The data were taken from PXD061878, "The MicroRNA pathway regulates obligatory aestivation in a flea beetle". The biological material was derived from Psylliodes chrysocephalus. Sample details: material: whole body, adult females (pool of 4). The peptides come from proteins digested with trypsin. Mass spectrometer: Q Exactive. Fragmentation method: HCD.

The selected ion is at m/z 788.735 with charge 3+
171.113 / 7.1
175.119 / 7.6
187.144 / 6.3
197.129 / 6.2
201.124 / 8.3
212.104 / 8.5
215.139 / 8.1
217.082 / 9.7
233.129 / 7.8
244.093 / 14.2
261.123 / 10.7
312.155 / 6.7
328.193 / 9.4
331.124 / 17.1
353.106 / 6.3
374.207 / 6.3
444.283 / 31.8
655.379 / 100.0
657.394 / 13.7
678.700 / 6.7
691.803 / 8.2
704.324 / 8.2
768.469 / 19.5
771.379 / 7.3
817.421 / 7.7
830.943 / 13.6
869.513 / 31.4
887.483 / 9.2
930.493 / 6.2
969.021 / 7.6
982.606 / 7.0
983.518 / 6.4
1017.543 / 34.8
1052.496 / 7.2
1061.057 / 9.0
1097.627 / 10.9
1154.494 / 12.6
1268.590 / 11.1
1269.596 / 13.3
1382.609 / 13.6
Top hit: GGESPYLGEIELDLTLPNPSLK plus a sodium ion in place of a proton (+21.982 Da), site not determined (90%)
Protein: Apolipophorin (PSYICH_LOCUS3168, A0A9P0CET2) | Position in protein: 1680-1701 | Taxon: Psylliodes chrysocephalus | Measured neutral mass: 2363.183 Da
Peaks accounted for: 171.11 int(LG); 187.14 int(LT-CO); 197.13 int(LT-H2O); 201.12 int(SL); 212.10 int(PN); 215.14 int(LT); 217.08 int(ES); 233.13 int(PY-CO); 244.09 b(3); 261.12 int(PY); 328.19 y(6)++; 331.12 b(4); 374.21 int(PYL); 444.28 y(4); 655.38 y(6); 704.32 b(7); 768.47 y(7); 830.94 y(15)++; 869.51 y(8); 887.48 y(16)++; 969.02 y(17)++; 982.61 y(9); 1017.54 y(18)++; 1061.06 y(19)++; 1097.63 y(10); 1154.49 b(11); 1382.61 b(13)